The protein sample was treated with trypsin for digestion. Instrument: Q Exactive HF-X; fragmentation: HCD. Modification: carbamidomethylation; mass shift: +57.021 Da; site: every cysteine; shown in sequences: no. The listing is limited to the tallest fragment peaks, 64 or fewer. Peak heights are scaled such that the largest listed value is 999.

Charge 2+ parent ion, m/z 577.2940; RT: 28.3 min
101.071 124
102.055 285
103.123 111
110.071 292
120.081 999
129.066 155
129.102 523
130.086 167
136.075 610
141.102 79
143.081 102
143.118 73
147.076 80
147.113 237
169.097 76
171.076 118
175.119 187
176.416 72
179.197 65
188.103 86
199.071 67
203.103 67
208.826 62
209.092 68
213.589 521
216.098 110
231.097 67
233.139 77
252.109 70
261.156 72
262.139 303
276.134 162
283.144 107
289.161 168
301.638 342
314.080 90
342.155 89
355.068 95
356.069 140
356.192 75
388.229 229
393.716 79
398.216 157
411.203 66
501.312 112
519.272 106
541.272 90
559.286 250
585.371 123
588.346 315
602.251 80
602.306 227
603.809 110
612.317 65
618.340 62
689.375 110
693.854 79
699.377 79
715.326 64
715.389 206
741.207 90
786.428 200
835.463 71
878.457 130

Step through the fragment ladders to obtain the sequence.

Precursor (2+) at m/z 577.2940: neutral mass 1152.573 Da.

y ions in order from the C-terminus, measured from water plus a proton (19.018):
y1 147.113: +128.095 = K
y2 261.156: +114.043 = N
y3 398.216: +137.060 = H
y5 602.306: +204.090 = a gap consistent with F + G
y6 715.389: +113.083 = L/I
y7 878.457: +163.068 = Y
Step from the last y ion to MH+: 275.12 = a gap consistent with F + Q, or K + M(+15.99)

b series from the N-terminal end, starting value H+ (1.007):
b? 129.066: +128.059 = a gap consistent with Q, or A + G
b? 276.134: +147.068 = F

These singly charged ions give only part of the sequence: [gap 128.059]FYL[gap 204.090]HNK. L = Leu or Ile.

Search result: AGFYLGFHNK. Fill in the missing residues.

AG accounts for the 128.059 gap (calc. 128.059).
GF accounts for the 204.090 gap (calc. 204.090).
The peptide's calculated mass is 1152.572 Da.

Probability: 0.99
Annotated peaks:
- 101.071: a2
- 110.071: Imm-H
- 120.081: Imm-F
- 129.066: b2
- 129.102: y1-H2O
- 130.086: y1-NH3
- 136.075: Imm-Y
- 147.113: y1
- 261.156: y2
- 276.134: b3
- 342.155: internal GFH
- 398.216: y3
- 602.306: y5
- 715.389: y6
- 878.457: y7